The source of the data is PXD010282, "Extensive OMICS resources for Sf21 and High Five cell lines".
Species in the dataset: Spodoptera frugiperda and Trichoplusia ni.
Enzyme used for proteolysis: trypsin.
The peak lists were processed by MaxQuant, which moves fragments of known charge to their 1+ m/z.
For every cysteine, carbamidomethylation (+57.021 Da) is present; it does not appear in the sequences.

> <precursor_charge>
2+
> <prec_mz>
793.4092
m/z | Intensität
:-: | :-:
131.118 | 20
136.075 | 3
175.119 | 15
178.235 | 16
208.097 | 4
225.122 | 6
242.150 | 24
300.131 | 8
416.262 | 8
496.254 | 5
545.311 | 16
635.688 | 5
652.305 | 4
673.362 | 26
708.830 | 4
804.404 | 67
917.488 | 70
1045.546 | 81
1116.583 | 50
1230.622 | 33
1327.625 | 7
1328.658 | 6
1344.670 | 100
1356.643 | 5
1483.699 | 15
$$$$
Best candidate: LQNNAQLMQEQIR [99%]
PTMs: none | Formula: C65H112N22O22S | Monoisotopic mass: 1584.8042 Da | Explained intensity: 83% | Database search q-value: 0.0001 | Residues the ladder does not order: L1-Q2, Q9-E10, Q11-I12
Marked peaks: 175.119 [y1], 225.122 [b2-NH3], 242.150 [b2], 300.131 [NNA internal], 416.262 [y3], 652.305 [b6-NH3], 673.362 [y5], 804.404 [y6], 917.488 [y7], 1045.546 [y8], 1116.583 [y9], 1230.622 [y10], 1344.670 [y11]